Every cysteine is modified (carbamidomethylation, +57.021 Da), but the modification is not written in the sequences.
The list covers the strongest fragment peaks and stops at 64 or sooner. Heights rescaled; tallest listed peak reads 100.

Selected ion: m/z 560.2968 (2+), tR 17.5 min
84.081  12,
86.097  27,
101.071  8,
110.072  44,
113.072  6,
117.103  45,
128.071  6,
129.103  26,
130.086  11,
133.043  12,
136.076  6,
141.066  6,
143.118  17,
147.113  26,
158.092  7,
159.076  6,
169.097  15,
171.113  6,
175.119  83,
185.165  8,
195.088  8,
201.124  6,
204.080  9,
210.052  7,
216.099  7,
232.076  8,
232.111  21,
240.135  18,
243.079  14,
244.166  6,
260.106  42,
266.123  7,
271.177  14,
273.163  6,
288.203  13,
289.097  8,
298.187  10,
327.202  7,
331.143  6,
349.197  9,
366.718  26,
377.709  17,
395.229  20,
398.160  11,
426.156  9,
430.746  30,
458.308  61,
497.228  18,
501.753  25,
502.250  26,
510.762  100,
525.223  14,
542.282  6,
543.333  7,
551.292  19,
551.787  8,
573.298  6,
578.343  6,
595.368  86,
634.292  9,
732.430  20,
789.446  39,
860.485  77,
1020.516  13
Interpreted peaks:
86.097 imm L/I
110.072 imm H
133.043 imm C(cam)
143.118 internal GL-28
158.092 y1-17
171.113 internal GL
175.119 y1
195.088 internal GH
204.080 internal CA-28
232.076 internal CA
232.111 a2
260.106 b2
266.123 internal AGH
271.177 y2-17
288.203 y2
289.097 internal CAG
298.187 y5^2+
331.143 b3
366.718 y6^2+
395.229 y7^2+
426.156 internal CAGH
430.746 y8^2+
458.308 y4
497.228 a5
502.250 y9-17^2+
510.762 y9^2+
525.223 b5
551.292 p-18^2+
551.787 p-17^2+
578.343 y5-17
595.368 y5
732.430 y6
789.446 y7
860.485 y8
1020.516 y9
Proposed peptide: VCAGHHGLIR, almost certain
Formula: C47H78N18O12S
Calculated mass: 1118.5767 Da
Matched intensity: 73%
Bonds covered: 8 of 9
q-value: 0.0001
From protein: Small ribosomal subunit protein uS14 (rps-29, P90983)
Precursor neutral mass: 1118.579 Da

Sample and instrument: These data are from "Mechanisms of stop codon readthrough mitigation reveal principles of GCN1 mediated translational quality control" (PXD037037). The study's record names Caenorhabditis elegans and Homo sapiens. The enzyme used for digestion was trypsin. Fragmentation: HCD; instrument: Q Exactive HF.